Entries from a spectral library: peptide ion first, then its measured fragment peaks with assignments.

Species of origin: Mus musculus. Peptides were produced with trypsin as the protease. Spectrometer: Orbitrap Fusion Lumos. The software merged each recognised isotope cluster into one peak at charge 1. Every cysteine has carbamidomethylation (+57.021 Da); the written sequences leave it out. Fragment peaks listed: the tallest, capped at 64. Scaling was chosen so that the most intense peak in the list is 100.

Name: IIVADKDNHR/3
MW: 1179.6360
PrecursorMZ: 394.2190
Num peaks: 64
110.0713 5 imm H
126.0914 49
129.1024 38
130.0863 13
143.1180 13
147.1130 20
155.1181 20
158.0926 4 y1-NH3
171.1131 7
175.1193 31 y1
185.1651 11
187.1444 5
199.1082 4
199.1808 34 a2
200.1397 79
213.1602 4
218.1504 7
226.1192 8
227.1031 5
227.1757 5 b2
228.1347 10
230.1505 5
244.1299 5
245.1615 10
248.1611 16
254.1498 5
275.1721 8
285.1570 5
301.1873 4
311.1753 24
319.1988 14
332.1943 29
356.1460 4
356.1941 13
385.2179 4
409.1953 5 y3-NH3
413.2182 7
419.2034 5 y7-H2O(2+)
426.2224 35 y3
432.2832 12
469.2777 5
474.2697 8
502.2995 9
524.2203 5 y4-NH3
524.2917 7
541.2494 39 y4
542.3306 4
543.3164 14
559.3224 100
573.2917 6
585.3005 4
602.3285 5
652.3129 7
652.3184 9 y5-NH3
665.3859 7
669.3445 53 y5
672.4033 4
689.3584 16
741.4401 5
767.3493 10 y6-NH3
784.3712 50 y6
838.3824 4 y7-NH3
855.4087 64 y7
954.4789 12 y8
Match confidence: 99%